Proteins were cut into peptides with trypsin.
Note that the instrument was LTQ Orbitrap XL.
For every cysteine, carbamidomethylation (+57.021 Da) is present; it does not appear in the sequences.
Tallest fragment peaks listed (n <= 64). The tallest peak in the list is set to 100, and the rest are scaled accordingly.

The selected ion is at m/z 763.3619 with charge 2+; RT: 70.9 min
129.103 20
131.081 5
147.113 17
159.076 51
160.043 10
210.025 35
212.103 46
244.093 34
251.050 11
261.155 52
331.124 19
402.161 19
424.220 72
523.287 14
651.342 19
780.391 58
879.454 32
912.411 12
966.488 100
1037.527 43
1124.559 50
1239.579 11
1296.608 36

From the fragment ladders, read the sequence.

Precursor m/z 763.3619, charge 2+, neutral mass 1524.709 Da.

Stepping through the y ions from the C-terminus, beginning from water plus a proton (19.018):
y1 147.113: +128.095 = K
y2 261.155: +114.042 = N
y3 424.220: +163.065 = Y
y4 523.287: +99.067 = V
y5 651.342: +128.055 = Q
y6 780.391: +129.049 = E
y7 879.454: +99.063 = V
y8 966.488: +87.034 = S
y9 1037.527: +71.039 = A
y10 1124.559: +87.032 = S
y11 1239.579: +115.020 = D
y12 1296.608: +57.029 = G
How far from the last y ion to MH+? 229.11 = maybe Q + T; order not shown

b-ion series, N-terminus onward, starting at 1.007 (a proton):
b2 159.076: +158.069 = maybe A + S, or G + T; order not shown
b 402.161: +243.085 = maybe D + Q, or E + N, or G + W; order not shown

From b 159.076, y 1296.608 and the neutral mass: 71.04 = A

Putting the steps together: <158.069>AGDSASVEQVYNK. This is not a full sequence.

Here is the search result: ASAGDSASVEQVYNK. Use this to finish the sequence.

- AS: calculated 158.069, observed 158.069
The peptide's calculated mass is 1524.706 Da.

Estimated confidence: 0.99
Peak identities: 147.113 is y1, 261.155 is y2, 424.220 is y3, 523.287 is y4, 651.342 is y5, 780.391 is y6, 879.454 is y7, 966.488 is y8, 1037.527 is y9, 1124.559 is y10, 1239.579 is y11, 1296.608 is y12, 159.076 is b2, 402.161 is b5, 129.103 is y1-H2O, 212.103 is b3-H2O, 131.081 is a2, 244.093 is AGD internal, 331.124 is SAGD internal